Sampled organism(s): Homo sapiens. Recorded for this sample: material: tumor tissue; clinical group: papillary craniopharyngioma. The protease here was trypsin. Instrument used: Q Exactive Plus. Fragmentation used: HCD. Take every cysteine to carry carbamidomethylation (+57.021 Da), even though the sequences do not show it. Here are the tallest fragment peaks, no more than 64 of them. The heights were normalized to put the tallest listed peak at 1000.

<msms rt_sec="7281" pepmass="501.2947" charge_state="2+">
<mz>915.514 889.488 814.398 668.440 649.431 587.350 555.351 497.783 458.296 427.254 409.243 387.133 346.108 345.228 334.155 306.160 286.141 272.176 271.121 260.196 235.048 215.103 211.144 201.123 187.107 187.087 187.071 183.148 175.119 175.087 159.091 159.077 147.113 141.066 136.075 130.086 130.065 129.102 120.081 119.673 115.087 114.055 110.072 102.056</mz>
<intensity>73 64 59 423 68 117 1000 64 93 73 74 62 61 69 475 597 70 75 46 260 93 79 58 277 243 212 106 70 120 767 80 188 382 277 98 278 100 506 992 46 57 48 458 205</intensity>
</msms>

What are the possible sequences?
FWLPPTIK - secure

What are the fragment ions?
y1 = 147.113; y2 = 260.196; y4 = 458.296; y5 = 555.351; y6 = 668.440; b2 = 334.155; y1-H2O = 129.102; y1-NH3 = 130.086; a2 = 306.160; int. LP-CO = 183.148; int. LP = 211.144; int. LPPT = 409.243; F immonium = 120.081; W immonium = 159.091

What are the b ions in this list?
b2.

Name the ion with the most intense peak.
The ion y5 gives the peak at m/z 555.351; it corresponds to the last 5 residues (PPTIK), charge 1+.

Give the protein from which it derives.
Ceramide synthase 3 (CERS3, Q8IU89), residues 14 to 21.

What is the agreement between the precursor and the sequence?
Referenced to the computed m/z of 501.2946, the error is +0.3 ppm.